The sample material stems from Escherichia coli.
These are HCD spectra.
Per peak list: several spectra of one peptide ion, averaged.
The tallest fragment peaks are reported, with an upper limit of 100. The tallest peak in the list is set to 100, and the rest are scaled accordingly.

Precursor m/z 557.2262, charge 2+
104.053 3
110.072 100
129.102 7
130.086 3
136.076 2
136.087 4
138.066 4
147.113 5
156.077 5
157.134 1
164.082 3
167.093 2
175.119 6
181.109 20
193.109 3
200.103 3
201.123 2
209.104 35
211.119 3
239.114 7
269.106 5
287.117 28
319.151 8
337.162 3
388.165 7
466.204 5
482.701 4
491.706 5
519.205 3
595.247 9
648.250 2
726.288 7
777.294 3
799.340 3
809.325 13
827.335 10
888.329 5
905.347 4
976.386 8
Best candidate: HAQEEMTHM
Probability correct: 0.99
PTMs: none
Elemental formula: C44H68N14O16S2
Matched intensity: 85%
Backbone bonds with an ion: 8 of 8
Order not fixed by the main ion series: none
Peak labels:
104.053,imm M
110.072,imm H
181.109,a2
200.103,internal AQ
209.104,b2
211.119,internal TH-CO
239.114,internal TH
269.106,y2-H2O
287.117,y2
319.151,b3-H2O
337.162,b3
388.165,y3
466.204,b4
482.701,b8^2+
519.205,y4
595.247,b5
648.250,y5
726.288,b6
777.294,y6
799.340,a7
809.325,b7-H2O
827.335,b7
888.329,y7-NH3
905.347,y7
976.386,y8